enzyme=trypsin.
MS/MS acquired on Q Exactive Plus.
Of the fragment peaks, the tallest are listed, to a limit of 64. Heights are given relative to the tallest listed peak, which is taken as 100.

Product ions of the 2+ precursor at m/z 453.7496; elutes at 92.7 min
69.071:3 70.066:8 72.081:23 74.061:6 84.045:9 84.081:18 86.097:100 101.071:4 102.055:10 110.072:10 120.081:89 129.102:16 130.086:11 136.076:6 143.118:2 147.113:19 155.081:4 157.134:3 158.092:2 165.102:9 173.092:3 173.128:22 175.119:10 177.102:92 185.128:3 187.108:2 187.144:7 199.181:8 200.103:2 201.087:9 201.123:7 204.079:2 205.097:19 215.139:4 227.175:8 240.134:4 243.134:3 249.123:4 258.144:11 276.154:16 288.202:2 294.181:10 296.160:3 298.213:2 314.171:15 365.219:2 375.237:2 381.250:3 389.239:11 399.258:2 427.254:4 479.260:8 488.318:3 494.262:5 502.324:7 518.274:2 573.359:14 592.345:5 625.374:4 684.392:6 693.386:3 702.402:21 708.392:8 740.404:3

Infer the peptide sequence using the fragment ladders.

With a charge of 2+, the precursor at m/z 453.7496 amounts to 905.485 Da as a neutral molecule.

y series, C-terminal end first, starting from the mass of water plus a proton (19.018):
y1 147.113: +128.095 = K
y2 276.154: +129.041 = E
y3 389.239: +113.085 = L/I
y4 502.324: +113.085 = L/I
y5 573.359: +71.035 = A
y6 702.402: +129.043 = E
Step from the final y ion to the whole peptide (MH+): 204.09 = a gap, perhaps F + G

Together the steps give [204.09]EALLEK, with each open stretch written as its mass. I and L are not distinguished.

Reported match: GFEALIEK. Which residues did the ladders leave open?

204.09 = GF (calculated 204.090)
Whole peptide: calculated 905.486 Da, measured 905.485.

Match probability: 99%
Peak assignments: 84.045 (Imm-E-H2O); 84.081 (Imm-K-NH3); 86.097 (Imm-L/I); 102.055 (Imm-E); 120.081 (Imm-F); 129.102 (y1-H2O); 130.086 (y1-NH3); 147.113 (y1); 157.134 (internal AL-CO); 173.092 (internal EA-CO); 177.102 (a2); 185.128 (internal AL); 199.181 (internal LI-CO); 201.087 (internal EA); 205.097 (b2); 215.139 (internal IE-CO); 227.175 (internal LI); 243.134 (internal IE); 258.144 (y2-H2O); 276.154 (y2); 296.160 (internal EAL-H2O); 298.213 (internal ALI); 314.171 (internal EAL); 389.239 (y3); 427.254 (internal EALI); 502.324 (y4); 573.359 (y5); 684.392 (y6-H2O); 702.402 (y6)